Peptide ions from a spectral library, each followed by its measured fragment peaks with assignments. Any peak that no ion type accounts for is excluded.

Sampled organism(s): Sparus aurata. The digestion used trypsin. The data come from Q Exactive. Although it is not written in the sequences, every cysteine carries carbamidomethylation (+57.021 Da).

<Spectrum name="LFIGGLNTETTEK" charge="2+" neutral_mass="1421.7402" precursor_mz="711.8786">
<mzs>102.055 120.080 129.102 130.086 143.117 147.112 171.112 228.133 233.164 258.144 261.158 276.154 285.154 377.201 478.249 581.800 607.290 708.338 805.361 822.380 935.467 992.484 1031.494 1049.505 1162.589</mzs>
<intensities>3.9 68.8 13.1 5.0 5.2 10.3 7.9 11.7 100.0 3.9 75.6 3.8 3.3 5.7 15.5 3.5 8.8 10.4 4.3 20.7 6.4 16.2 6.2 74.3 32.9</intensities>
<label>"E immonium" "F immonium" "y1-H2O" "y1-NH3" "internal IG-CO" "y1" "internal IG" "internal LN" "a2" "y2-H2O" "b2" "y2" "internal GLN" "y3" "y4" "y11^2" "y5" "y6" "y7-NH3" "y7" "y8" "y9" "y10-H2O" "y10" "y11"</label>
</Spectrum>
Estimated confidence: confident

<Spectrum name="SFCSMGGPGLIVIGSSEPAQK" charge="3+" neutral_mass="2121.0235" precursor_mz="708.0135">
<mzs>147.112 155.081 207.112 235.106 258.143 297.154 443.258 718.391 746.363 803.384 881.324 916.468 994.408 1015.534</mzs>
<intensities>31.6 34.5 47.4 21.6 17.2 17.4 82.5 24.0 21.8 100.0 16.8 40.3 21.8 27.2</intensities>
<label>"y1" "internal GP" "a2" "b2" "y2-NH3" "internal PAQ" "y4" "y15-NH3^2" "y7" "y8" "b9" "y9" "b10" "y10"</label>
</Spectrum>
Estimated confidence: confident